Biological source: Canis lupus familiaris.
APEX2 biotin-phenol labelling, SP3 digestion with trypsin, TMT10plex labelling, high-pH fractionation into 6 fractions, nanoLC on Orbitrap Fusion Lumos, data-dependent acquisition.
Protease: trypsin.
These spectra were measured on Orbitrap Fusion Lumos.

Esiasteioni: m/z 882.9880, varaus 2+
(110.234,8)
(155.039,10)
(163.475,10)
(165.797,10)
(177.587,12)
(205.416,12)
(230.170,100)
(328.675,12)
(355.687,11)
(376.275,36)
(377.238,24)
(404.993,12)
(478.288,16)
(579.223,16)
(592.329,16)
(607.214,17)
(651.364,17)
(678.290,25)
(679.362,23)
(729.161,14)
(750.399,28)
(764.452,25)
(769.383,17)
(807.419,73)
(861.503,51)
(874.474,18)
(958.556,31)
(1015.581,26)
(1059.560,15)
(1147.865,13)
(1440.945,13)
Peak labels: 376.275 y1, 764.452 y5, 861.503 y6, 958.556 y7, 1015.581 y8, 377.238 b1, 478.288 b2, 592.329 b3, 679.362 b4, 750.399 b5, 807.419 b6, 651.364 a4, 874.474 prec-NH3^2, 230.170 intact tag
What it could be:
  [TMT6plex]-FTNSAGPPPSGFK[TMT6plex], probability 0.99
Modifications: a TMT 6/10/11-plex tag on the N-terminus and a TMT 6/10/11-plex tag on K13 | Chemical formula: C76[13C]8H127N17[15N]2O22 | Monoisotopic mass: 1763.9612 Da | Precursor error: +0.1 ppm | Share of listed intensity explained: 68% | Measured neutral mass: 1763.961 Da | Order not shown by the fragments: P9-F12